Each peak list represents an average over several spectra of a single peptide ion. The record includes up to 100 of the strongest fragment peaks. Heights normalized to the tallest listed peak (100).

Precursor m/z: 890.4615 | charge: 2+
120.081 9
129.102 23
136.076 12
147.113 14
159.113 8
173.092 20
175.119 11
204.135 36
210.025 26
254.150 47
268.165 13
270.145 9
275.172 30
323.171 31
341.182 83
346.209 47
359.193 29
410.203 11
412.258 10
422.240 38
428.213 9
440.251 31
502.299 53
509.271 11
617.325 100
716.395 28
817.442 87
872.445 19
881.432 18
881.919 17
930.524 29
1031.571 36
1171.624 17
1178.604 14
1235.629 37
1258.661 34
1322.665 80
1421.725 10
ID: ATVSVSGM(+15.99)TITVN(+0.98)GVAAGK
Confidence: near certain, 99%
Alternative assignments: none in contention
Cleavages seen: 15 of 18
Order taken from the database: A1-T2, V3-S4, G14-V15
Peak identities: 617.325 y_7 | 817.442 y_9 | 341.182 b_4-H2O | 1322.665 y_14 | 502.299 y_6 | 254.150 b_3-H2O | 346.209 y_4 | 1235.629 y_13 | 1031.571 y_11 | 204.135 y_2 | 1258.661 y_14-CH4SO | 440.251 b_5-H2O | 275.172 y_3 | 930.524 y_10 | 359.193 b_4 | 716.395 y_8 | 129.102 y_1-H2O | 173.092 b_2 | 1171.624 y_13-CH4SO | 147.113 y_1 | 1178.604 y_12 | 1421.725 y_15

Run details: The material is from Escherichia coli. Peptide fragmentation: HCD.